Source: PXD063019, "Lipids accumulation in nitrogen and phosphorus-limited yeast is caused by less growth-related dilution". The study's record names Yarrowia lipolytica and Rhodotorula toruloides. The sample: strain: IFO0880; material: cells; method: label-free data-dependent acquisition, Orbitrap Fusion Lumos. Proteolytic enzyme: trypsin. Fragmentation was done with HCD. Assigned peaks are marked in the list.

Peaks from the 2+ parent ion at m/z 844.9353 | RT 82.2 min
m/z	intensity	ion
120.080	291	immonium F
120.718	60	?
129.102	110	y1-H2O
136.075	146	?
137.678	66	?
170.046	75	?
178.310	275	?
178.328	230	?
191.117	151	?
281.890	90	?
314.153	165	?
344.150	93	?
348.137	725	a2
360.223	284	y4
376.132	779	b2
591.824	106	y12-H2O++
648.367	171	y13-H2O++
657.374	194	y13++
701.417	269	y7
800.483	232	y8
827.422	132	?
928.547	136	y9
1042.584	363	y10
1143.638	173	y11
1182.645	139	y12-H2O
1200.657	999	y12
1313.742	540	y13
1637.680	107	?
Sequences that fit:
#1 FC[Nethylmaleimide]IGTNQVDLLAAAK [very high, 99%]
Modified residues: N-ethylmaleimide on C2
Molecular formula: C75H121N19O23S
Mass error: -2.5 ppm
Bond coverage: 8 of 14
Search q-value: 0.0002
Cleavage: one end was not made by the enzyme
Residues whose order the peaks leave open: F1-C2, D9-L11, A12-K15